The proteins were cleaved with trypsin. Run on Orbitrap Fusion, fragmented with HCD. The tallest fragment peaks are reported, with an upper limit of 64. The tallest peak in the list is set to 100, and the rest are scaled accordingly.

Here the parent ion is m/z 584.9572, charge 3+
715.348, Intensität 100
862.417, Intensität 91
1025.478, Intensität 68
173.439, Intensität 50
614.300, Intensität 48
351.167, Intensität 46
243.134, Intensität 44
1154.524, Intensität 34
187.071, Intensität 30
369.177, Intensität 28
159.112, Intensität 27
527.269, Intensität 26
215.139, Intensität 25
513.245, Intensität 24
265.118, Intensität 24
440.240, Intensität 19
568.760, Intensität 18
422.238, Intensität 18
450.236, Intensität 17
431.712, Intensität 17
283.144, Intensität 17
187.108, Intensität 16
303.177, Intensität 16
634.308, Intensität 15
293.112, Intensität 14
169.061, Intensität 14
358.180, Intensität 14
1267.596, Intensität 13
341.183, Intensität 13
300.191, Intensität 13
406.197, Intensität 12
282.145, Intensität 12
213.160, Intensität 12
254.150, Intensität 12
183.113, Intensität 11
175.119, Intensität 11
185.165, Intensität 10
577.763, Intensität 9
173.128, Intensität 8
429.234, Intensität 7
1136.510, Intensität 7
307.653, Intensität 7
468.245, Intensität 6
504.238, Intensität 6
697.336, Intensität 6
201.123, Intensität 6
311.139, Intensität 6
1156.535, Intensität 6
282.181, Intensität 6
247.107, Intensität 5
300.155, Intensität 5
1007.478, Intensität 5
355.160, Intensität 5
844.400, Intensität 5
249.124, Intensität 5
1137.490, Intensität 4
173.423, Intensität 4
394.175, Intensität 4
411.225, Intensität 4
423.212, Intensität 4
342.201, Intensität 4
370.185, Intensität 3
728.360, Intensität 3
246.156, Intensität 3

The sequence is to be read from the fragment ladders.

Precursor (3+) at m/z 584.9572: neutral mass 1751.850 Da.

In the y series, reading runs from the C-terminus and begins at water plus a proton (19.018):
y1 175.119: +156.101 = R
y2 246.156: +71.037 = A
y3 303.177: +57.021 = G
y4 440.240: +137.063 = H
y5 527.269: +87.029 = S
y6 614.300: +87.031 = S
y7 715.348: +101.048 = T
y8 862.417: +147.069 = F
y9 1025.478: +163.061 = Y
y10 1154.524: +129.046 = E
y11 1267.596: +113.072 = L/I
End of the y ladder to MH+: 485.26 = a gap, not read here

b series from the N-terminal end, starting value H+ (1.007):
b? 187.071: +186.064 = a gap consistent with W, or A + D, or E + G
b? 300.155: +113.084 = L/I

Across the two ladders, b 300.155 to the complement of y 1267.596: 186.11 = a gap consistent with S + V

These singly charged ions give only part of the sequence: [gap 186.064]L[gap 186.11]LEYFTSSHGAR. Read L as L or I.

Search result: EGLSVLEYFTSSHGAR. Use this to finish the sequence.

EG accounts for the 186.064 gap (calc. 186.064).
SV accounts for the 186.11 gap (calc. 186.100).
The peptide's calculated mass is 1751.848 Da.

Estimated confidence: 0.99
Matched peaks:
* 159.112 = int SV-CO
* 169.061 = b2-H2O+
* 173.128 = int LS-CO
* 175.119 = y1+
* 183.113 = int LS-H2O
* 185.165 = int VL-CO
* 187.071 = b2+
* 187.108 = int SV
* 201.123 = int LS
* 213.160 = int VL
* 215.139 = int LE-CO
* 243.134 = int LE
* 246.156 = y2+
* 249.124 = int FT
* 265.118 = int EY-CO
* 282.145 = b3-H2O+
* 282.181 = int LSV-H2O
* 283.144 = int YF-CO
* 293.112 = int EY
* 300.155 = b3+
* 300.191 = int LSV
* 303.177 = y3+
* 307.653 = y6++
* 311.139 = int YF
* 342.201 = int VLE
* 358.180 = y7++
* 369.177 = b4-H2O+
* 406.197 = int LEY
* 423.212 = y4-NH3+
* 429.234 = int SVLE
* 431.712 = y8++
* 440.240 = y4+
* 468.245 = b5-H2O+
* 504.238 = y9-H2O++
* 513.245 = y9++
* 527.269 = y5+
* 568.760 = y10-H2O++
* 577.763 = y10++
* 614.300 = y6+
* 634.308 = y11++
* 697.336 = y7-H2O+
* 715.348 = y7+
* 844.400 = y8-H2O+
* 862.417 = y8+
* 1007.478 = y9-H2O+
* 1025.478 = y9+
* 1136.510 = y10-H2O+
* 1137.490 = y10-NH3+
* 1154.524 = y10+
* 1267.596 = y11+